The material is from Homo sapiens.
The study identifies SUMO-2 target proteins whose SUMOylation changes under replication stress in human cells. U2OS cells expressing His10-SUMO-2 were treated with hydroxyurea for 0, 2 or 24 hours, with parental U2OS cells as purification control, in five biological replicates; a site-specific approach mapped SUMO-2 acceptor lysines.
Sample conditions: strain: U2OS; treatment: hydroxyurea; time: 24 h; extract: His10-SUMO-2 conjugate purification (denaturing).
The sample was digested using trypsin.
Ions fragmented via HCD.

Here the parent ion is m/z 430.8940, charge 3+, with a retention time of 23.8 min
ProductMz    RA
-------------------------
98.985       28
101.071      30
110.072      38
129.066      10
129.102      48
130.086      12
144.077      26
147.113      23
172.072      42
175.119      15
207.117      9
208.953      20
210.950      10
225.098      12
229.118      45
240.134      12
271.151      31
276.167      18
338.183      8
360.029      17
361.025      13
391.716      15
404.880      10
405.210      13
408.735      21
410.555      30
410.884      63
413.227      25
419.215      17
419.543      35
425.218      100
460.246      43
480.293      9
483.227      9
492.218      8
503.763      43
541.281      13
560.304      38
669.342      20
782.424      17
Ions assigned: [(175.119, "y1+"), (276.167, "y2+"), (413.227, "y3+"), (207.117, "y3++"), (541.281, "y4+"), (669.342, "y5+"), (782.424, "y6+"), (391.716, "y6++"), (460.246, "y7++"), (503.763, "y8++"), (560.304, "y9++"), (172.072, "b1+"), (492.218, "b4-NH3+"), (144.077, "a1+"), (425.218, "precursor-NH3+++"), (225.098, "int. SH"), (338.183, "int. LSH"), (101.071, "Q immonium"), (110.072, "H immonium")]
Plausible peptides:
#1 [+43.0058]-QLSHLQQHTR: 99%
PTMs: carbamylation on the N-terminus | Chemical formula: C53H87N21O17 | Calculated monoisotopic mass: 1289.6589 Da | Error: +1.0 ppm | Bonds covered: 9 of 9 | Stretches of unproven order: none